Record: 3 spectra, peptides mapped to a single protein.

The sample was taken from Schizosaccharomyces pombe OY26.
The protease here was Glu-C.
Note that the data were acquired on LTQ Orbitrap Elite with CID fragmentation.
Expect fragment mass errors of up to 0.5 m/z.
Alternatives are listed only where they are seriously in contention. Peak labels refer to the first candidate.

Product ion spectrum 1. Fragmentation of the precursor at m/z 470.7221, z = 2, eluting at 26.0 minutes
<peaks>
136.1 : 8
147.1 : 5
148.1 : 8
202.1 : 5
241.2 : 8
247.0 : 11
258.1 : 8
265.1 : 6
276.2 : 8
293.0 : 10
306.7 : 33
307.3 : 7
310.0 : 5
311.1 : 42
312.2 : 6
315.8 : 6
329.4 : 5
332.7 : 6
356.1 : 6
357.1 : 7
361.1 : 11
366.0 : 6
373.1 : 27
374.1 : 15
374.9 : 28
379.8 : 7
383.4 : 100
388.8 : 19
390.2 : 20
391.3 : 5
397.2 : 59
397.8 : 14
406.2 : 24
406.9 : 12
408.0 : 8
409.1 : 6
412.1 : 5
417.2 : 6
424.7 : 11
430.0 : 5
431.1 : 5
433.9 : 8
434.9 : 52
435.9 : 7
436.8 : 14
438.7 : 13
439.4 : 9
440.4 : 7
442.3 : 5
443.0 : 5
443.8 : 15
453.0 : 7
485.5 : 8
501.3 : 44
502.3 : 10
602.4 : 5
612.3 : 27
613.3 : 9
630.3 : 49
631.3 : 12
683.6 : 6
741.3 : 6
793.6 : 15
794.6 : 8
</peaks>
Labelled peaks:
immonium Y 136.1
y1 148.1
b2-NH3 241.2
b2 258.1
y2-H2O 293.0
y2 311.1
b3-NH3 356.1
b3 373.1
b6 2+ 397.2
b4 501.3
b4 isotope 502.3
b5-H2O 612.3
b5-H2O isotope 613.3
b5 630.3
b5 isotope 631.3
What it could be:
#1 TRDKEYE (99%)

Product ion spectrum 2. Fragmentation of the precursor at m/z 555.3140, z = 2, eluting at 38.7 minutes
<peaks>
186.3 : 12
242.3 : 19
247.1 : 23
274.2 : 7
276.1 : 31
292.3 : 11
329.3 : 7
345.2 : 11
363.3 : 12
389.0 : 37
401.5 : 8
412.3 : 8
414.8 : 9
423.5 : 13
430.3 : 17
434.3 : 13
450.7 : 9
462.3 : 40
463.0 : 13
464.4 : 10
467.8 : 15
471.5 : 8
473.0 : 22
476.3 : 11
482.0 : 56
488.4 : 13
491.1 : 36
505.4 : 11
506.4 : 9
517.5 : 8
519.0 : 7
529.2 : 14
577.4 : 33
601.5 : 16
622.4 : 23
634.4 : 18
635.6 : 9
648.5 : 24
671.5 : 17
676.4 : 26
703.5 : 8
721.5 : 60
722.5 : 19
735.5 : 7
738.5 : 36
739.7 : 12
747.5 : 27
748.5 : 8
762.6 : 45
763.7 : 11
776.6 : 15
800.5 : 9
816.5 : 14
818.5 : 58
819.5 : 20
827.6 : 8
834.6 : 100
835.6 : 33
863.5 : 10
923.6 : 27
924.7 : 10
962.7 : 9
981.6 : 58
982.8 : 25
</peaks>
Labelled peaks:
y2 247.1
b2-H2O 274.2
b2 292.3
b3-H2O 345.2
b3 363.3
b4 434.3
y4 476.3
b9 2+ 482.0
a5 505.4
y5 577.4
b6 634.4
y6 676.4
y7 747.5
y7 isotope 748.5
b7 762.6
b7 isotope 763.7
y8-H2O 800.5
y8 818.5
y8 isotope 819.5
b8 863.5
b9 962.7
y9 981.6
y9 isotope 982.8
What it could be:
#1 KYAAVTKTVE (99%)

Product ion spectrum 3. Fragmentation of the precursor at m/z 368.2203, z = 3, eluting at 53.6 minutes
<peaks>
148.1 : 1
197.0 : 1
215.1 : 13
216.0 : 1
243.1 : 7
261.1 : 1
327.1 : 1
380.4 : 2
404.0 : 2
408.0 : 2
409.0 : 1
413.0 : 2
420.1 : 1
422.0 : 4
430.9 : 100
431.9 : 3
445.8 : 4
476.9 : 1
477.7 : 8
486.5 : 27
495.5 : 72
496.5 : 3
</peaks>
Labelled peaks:
a2 215.1
y7 2+ 430.9
y8-H2O 2+ 486.5
y8 2+ 495.5
What it could be:
#1 LETLRTKLE (99%)

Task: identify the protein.
Uncharacterized protein C9E9.04 (SPAC9E9.04, O14290).

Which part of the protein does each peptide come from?
LETLRTKLE (154-162), TRDKEYE (163-169), KYAAVTKTVE (174-183).

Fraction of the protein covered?
14% of the protein: 26 of 188 residues.